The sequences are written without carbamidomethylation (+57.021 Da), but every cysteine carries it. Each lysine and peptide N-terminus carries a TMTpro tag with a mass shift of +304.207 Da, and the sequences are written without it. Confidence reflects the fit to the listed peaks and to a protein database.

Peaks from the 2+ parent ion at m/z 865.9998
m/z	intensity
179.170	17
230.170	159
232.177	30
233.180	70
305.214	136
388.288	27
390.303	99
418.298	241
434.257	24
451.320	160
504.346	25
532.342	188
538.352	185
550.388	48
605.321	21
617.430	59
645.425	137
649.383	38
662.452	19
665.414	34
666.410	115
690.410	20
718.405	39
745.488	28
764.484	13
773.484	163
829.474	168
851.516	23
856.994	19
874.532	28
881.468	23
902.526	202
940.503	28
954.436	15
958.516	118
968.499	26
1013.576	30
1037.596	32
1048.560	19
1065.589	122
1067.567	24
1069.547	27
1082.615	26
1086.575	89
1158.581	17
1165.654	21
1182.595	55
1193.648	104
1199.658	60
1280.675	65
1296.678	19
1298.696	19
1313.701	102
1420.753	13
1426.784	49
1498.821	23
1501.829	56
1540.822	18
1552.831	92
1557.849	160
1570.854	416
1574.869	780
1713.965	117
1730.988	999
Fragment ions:
305.214 whole tag
390.303 a1
418.298 b1
451.320 y1
504.346 a2
532.342 b2
538.352 y2
617.430 a3
645.425 b3
649.383 y3-NH3
666.410 y3
745.488 a4
773.484 b4
856.994 p-H2O^2+
940.503 y5-H2O
958.516 y5
1037.596 a6
1048.560 b6-NH3
1065.589 b6
1069.547 y6-NH3
1086.575 y6
1165.654 a7
1193.648 b7
1199.658 y7
1280.675 b8
1296.678 y8-NH3
1313.701 y8
1730.988 p
Match: INLQYEQSK (likely) or INQLEYQSK (long shot)
Measured neutral mass: 1729.985 Da

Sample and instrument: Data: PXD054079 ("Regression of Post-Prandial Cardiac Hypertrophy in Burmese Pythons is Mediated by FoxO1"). The analysed material came from Python bivittatus. Sample conditions: material: heart ventricle tissue; mixed: pooled feeding timepoints (TMT multiplex). Proteins were cut into peptides with trypsin. The instrument in this experiment was Q Exactive HF-X. Peaks come from MaxQuant's processed lists, in which most multiply charged fragments are given as 1+.